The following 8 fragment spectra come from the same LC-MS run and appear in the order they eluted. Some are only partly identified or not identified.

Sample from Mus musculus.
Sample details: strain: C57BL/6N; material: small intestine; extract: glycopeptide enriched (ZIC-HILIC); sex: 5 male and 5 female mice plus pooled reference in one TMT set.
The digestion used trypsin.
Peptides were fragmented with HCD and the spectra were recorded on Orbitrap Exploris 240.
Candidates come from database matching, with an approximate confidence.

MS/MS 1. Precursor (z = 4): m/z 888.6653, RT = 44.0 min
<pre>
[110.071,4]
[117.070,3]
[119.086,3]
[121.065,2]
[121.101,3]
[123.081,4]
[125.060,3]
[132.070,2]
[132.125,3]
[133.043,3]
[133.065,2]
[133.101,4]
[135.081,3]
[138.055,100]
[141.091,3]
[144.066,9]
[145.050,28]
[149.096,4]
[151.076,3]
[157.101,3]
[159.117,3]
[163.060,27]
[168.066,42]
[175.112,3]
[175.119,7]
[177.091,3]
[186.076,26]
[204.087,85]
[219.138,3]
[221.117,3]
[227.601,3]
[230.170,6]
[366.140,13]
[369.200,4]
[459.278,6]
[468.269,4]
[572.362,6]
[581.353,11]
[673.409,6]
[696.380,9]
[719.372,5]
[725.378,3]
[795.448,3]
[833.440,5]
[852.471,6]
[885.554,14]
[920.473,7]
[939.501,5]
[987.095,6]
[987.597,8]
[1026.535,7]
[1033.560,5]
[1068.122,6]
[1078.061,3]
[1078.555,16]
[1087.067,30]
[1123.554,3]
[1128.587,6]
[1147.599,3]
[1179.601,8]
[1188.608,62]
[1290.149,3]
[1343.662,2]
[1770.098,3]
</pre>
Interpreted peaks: 138.055 (oxonium HexNAc fragment) | 204.087 (oxonium HexNAc) | 1188.608 (Y1^2) | 168.066 (oxonium HexNAc-2H2O) | 1087.067 (Y0^2) | 186.076 (oxonium HexNAc-H2O) | 366.140 (oxonium HexHexNAc) | 581.353 (y5) | 144.066 (oxonium HexNAc fragment) | 696.380 (y6) | 175.119 (y1) | 1026.535 (y10) | 920.473 (b6) | 673.409 (b4) | 852.471 (y8) | 572.362 (b3) | 459.278 (b2) | 230.170 (cleaved tag) | 939.501 (y9) | 833.440 (b5) | 1033.560 (b7) | 110.071 (imm. H) | 468.269 (y4) | 369.200 (y3) | 1290.149 (Y2^2) | 1123.554 (y11-NH3) | 133.043 (imm. C(cam)) | 795.448 (y7) | 1147.599 (b8)
Suggested sequence: [TMT6plex]-TQLTC[Carbamidomethyl]SLNSSGVDIVGHR with an N-glycan of about 1379 Da, composition not settled
Match confidence: probable

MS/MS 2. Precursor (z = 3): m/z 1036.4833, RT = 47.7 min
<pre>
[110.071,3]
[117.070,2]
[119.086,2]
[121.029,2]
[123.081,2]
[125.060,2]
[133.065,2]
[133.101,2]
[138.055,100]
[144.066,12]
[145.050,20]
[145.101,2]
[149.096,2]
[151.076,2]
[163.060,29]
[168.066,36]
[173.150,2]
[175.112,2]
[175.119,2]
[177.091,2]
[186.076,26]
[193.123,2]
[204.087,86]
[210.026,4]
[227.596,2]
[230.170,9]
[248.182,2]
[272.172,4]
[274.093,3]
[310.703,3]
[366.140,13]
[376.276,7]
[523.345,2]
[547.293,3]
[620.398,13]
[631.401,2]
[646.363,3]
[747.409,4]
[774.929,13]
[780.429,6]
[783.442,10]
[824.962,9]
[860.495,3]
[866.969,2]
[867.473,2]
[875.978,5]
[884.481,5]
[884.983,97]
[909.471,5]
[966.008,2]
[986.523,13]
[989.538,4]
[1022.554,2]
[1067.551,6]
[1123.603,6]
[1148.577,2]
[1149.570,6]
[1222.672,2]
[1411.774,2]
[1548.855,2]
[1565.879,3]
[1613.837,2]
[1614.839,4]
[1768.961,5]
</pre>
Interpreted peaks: 138.055 (oxonium HexNAc fragment) | 884.983 (Y1^2) | 204.087 (oxonium HexNAc) | 168.066 (oxonium HexNAc-2H2O) | 186.076 (oxonium HexNAc-H2O) | 620.398 (y3) | 366.140 (oxonium HexHexNAc) | 986.523 (Y2^2) | 144.066 (oxonium HexNAc fragment) | 783.442 (Y0^2) | 230.170 (cleaved tag) | 376.276 (y1) | 1067.551 (Y3^2) | 780.429 (y4) | 1123.603 (y7) | 1768.961 (Y1) | 909.471 (y5) | 1565.879 (Y0) | 310.703 (y3^2) | 1222.672 (y8) | 1022.554 (y6) | 1148.577 (Y4^2) | 523.345 (y2)
Suggested sequence: [TMT6plex]-NVTIEC[Carbamidomethyl]PFK[TMT6plex], glycosylated (about 1541 Da of glycan, composition uncertain), taking the precursor as the M+1 isotope peak
Match confidence: probable

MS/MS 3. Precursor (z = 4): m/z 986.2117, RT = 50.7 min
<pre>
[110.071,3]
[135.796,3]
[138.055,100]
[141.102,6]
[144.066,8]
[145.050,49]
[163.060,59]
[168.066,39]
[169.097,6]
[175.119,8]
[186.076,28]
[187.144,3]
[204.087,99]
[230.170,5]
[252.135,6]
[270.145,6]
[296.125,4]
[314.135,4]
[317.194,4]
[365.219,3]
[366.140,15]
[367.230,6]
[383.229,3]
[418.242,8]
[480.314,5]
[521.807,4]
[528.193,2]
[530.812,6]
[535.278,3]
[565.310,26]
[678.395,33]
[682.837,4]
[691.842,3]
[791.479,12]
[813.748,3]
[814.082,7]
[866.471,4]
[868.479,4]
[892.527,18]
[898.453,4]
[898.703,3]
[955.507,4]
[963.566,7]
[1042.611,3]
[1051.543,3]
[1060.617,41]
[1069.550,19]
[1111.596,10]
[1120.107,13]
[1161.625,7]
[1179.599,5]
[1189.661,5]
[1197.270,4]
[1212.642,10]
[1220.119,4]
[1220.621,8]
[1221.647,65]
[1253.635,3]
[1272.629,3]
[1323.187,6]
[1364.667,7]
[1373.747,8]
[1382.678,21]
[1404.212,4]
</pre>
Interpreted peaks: 138.055 (oxonium HexNAc fragment) | 204.087 (oxonium HexNAc) | 1221.647 (Y1^2) | 1060.617 (y10) | 168.066 (oxonium HexNAc-2H2O) | 678.395 (y6) | 186.076 (oxonium HexNAc-H2O) | 565.310 (y5) | 892.527 (y8) | 366.140 (oxonium HexHexNAc) | 1120.107 (Y0^2) | 791.479 (y7) | 1373.747 (y13) | 175.119 (y1) | 144.066 (oxonium HexNAc fragment) | 418.242 (y4) | 963.566 (y9) | 530.812 (y10^2) | 169.097 (int. PA) | 270.145 (int. PAT) | 1323.187 (Y2^2) | 252.135 (int. PAT-H2O) | 141.102 (int. PA-CO) | 367.230 (b1) | 480.314 (b2) | 1189.661 (y11) | 230.170 (cleaved tag) | 1179.599 (b9) | 866.471 (b6) | 296.125 (int. PSE-H2O) | 521.807 (y10-H2O^2) | 1404.212 (Y3^2) | 317.194 (y3) | 314.135 (int. PSE) | 110.071 (imm. H) | 383.229 (int. PATI) | 1042.611 (y10-H2O) | 528.193 (oxonium Hex2HexNAc)
Suggested sequence: [TMT6plex]-HLNASNPSEPATIIFTAAR carrying about 1703 Da of N-glycan of unsettled composition
Match confidence: probable

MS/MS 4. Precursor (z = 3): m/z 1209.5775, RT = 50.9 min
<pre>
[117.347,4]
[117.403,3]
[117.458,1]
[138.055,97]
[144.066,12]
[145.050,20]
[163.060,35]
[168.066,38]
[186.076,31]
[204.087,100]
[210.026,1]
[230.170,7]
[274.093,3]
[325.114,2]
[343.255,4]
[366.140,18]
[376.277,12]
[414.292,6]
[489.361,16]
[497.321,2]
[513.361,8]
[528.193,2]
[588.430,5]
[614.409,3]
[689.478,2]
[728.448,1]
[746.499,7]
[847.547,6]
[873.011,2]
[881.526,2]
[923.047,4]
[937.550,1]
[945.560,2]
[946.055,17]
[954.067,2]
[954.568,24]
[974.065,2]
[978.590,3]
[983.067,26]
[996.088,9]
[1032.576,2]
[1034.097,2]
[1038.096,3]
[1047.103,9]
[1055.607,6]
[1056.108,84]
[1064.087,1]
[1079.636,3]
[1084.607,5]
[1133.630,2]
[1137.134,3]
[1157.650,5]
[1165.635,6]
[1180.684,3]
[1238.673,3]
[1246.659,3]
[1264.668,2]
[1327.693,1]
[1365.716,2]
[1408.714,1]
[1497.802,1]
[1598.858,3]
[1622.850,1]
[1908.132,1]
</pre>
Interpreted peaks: 204.087 (oxonium HexNAc) | 138.055 (oxonium HexNAc fragment) | 168.066 (oxonium HexNAc-2H2O) | 186.076 (oxonium HexNAc-H2O) | 366.140 (oxonium HexHexNAc) | 489.361 (y2) | 376.277 (y1) | 144.066 (oxonium HexNAc fragment) | 513.361 (b3) | 230.170 (cleaved tag) | 746.499 (y5) | 847.547 (y6) | 414.292 (b2) | 1165.635 (Y2^2) | 588.430 (y3) | 343.255 (b1) | 614.409 (b4) | 528.193 (oxonium Hex2HexNAc) | 689.478 (y4) | 1408.714 (Y5^2) | 728.448 (b5) | 1327.693 (Y4^2)
Suggested sequence: [TMT6plex]-LAVTNTTM[Oxidation]TGTVLK[TMT6plex] with an N-glycan of about 1703 Da, composition not settled
Match confidence: probable

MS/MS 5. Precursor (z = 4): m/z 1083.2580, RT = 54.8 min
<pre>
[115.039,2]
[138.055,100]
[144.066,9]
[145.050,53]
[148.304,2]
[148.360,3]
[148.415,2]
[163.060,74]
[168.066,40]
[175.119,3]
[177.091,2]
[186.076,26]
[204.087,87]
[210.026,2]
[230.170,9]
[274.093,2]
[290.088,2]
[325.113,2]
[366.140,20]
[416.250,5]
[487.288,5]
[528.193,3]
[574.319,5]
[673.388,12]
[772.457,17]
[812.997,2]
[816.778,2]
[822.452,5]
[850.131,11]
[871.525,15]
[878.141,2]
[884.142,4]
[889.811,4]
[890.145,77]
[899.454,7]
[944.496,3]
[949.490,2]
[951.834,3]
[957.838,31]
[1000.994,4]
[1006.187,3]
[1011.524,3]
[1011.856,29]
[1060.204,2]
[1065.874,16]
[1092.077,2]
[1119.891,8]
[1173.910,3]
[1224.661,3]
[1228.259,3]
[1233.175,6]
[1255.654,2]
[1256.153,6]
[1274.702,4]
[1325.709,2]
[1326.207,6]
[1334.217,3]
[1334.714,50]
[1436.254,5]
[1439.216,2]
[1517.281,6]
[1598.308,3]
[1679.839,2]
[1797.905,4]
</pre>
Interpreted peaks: 138.055 (oxonium HexNAc fragment) | 204.087 (oxonium HexNAc) | 890.145 (Y1^3) | 1334.714 (Y1^2) | 168.066 (oxonium HexNAc-2H2O) | 957.838 (Y2^3) | 1011.856 (Y3^3) | 186.076 (oxonium HexNAc-H2O) | 366.140 (oxonium HexHexNAc) | 772.457 (b5) | 1065.874 (Y4^3) | 871.525 (b6) | 673.388 (b4) | 230.170 (cleaved tag) | 144.066 (oxonium HexNAc fragment) | 1119.891 (Y5^3) | 1517.281 (Y3^2) | 1233.175 (Y0^2) | 822.452 (Y0^3) | 416.250 (b1) | 1436.254 (Y2^2) | 574.319 (b3) | 487.288 (b2) | 528.193 (oxonium Hex2HexNAc) | 175.119 (y1) | 1598.308 (Y4^2) | 812.997 (b11^2)
Suggested sequence: [TMT6plex]-WASVVVPLGK[TMT6plex]EQNYTC[Carbamidomethyl]R carrying about 1865 Da of N-glycan of unsettled composition
Match confidence: probable

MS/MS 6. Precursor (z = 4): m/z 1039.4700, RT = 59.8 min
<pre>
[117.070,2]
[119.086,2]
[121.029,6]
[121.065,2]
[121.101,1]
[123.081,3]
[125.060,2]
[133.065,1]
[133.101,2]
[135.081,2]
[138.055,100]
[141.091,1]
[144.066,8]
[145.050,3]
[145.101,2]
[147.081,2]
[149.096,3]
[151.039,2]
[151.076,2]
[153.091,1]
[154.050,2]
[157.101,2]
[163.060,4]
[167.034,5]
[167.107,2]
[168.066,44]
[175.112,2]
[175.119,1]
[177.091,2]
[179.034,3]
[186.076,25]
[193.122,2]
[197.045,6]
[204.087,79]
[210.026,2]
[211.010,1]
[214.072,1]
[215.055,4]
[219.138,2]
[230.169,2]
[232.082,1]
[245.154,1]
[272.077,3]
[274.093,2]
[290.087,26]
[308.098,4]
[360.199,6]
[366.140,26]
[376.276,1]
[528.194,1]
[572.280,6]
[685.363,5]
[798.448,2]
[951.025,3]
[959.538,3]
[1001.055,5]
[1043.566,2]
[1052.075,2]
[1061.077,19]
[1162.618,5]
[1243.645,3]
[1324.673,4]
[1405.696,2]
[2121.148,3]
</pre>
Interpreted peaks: 138.055 (oxonium HexNAc fragment) | 204.087 (oxonium HexNAc) | 168.066 (oxonium HexNAc-2H2O) | 290.087 (oxonium NeuGc-H2O) | 366.140 (oxonium HexHexNAc) | 186.076 (oxonium HexNAc-H2O) | 1061.077 (Y1^2) | 144.066 (oxonium HexNAc fragment) | 572.280 (y5) | 360.199 (y3) | 1162.618 (Y2^2) | 685.363 (y6) | 1324.673 (Y4^2) | 308.098 (oxonium NeuGc) | 1243.645 (Y3^2) | 959.538 (Y0^2) | 2121.148 (Y1) | 798.448 (y7) | 230.169 (cleaved tag) | 1405.696 (Y5^2) | 528.194 (oxonium Hex2HexNAc) | 175.119 (y1)
Suggested sequence: [TMT6plex]-YTGNASALLILPDQGR carrying about 2237 Da of N-glycan of unsettled composition
Match confidence: probable

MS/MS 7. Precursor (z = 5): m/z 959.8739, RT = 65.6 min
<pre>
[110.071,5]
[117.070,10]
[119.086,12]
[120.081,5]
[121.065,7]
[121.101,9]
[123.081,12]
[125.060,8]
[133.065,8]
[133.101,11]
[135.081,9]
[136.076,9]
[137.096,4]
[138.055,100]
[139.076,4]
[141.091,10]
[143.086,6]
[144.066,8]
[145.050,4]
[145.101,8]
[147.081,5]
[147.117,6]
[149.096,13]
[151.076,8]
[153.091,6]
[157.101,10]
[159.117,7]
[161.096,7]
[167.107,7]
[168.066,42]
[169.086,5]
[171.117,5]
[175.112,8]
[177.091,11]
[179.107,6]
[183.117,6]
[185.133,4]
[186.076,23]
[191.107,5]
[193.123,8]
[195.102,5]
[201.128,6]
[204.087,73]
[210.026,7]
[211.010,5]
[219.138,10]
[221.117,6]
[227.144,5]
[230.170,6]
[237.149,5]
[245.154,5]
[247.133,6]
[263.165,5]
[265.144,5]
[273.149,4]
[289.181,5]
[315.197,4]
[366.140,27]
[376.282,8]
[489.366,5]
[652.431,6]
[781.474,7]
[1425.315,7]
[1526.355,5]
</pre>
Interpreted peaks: none made
Suggested sequence: not identified

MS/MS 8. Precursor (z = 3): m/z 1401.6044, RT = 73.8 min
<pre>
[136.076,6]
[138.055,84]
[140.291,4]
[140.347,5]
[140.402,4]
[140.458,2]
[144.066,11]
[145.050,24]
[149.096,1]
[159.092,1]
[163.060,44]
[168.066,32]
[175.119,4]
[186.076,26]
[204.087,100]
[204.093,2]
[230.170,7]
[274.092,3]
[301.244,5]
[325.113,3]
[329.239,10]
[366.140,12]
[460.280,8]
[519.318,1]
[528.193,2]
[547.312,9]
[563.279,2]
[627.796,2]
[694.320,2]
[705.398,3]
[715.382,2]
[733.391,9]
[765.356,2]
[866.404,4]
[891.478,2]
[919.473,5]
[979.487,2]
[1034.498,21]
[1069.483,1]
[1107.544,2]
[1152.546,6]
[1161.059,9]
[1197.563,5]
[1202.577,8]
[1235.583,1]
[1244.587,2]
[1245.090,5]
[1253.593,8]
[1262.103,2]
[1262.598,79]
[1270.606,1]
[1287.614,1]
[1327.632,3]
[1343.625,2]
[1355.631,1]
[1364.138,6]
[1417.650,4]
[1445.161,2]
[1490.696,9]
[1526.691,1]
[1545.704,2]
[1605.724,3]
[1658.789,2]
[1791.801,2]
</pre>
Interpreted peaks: 204.087 (oxonium HexNAc) | 138.055 (oxonium HexNAc fragment) | 1262.598 (Y1^2) | 168.066 (oxonium HexNAc-2H2O) | 186.076 (oxonium HexNAc-H2O) | 1034.498 (b6) | 366.140 (oxonium HexHexNAc) | 144.066 (oxonium HexNAc fragment) | 329.239 (b1) | 1161.059 (Y0^2) | 733.391 (b4) | 547.312 (b3) | 460.280 (b2) | 230.170 (cleaved tag) | 1364.138 (Y2^2) | 136.076 (imm. Y) | 301.244 (a1) | 1197.563 (b7) | 919.473 (b5) | 175.119 (y1) | 1417.650 (b9) | 705.398 (a4) | 274.092 (oxonium NeuAc-H2O) | 1545.704 (b10) | 1445.161 (Y3^2) | 715.382 (b4-H2O) | 528.193 (oxonium Hex2HexNAc) | 1658.789 (b11) | 891.478 (a5) | 519.318 (a3) | 1287.614 (y11) | 159.092 (imm. W)
Suggested sequence: [TMT6plex]-VMSWWDYGYQITAMANR plus an N-glycan near 1882 Da; its composition is open
Match confidence: probable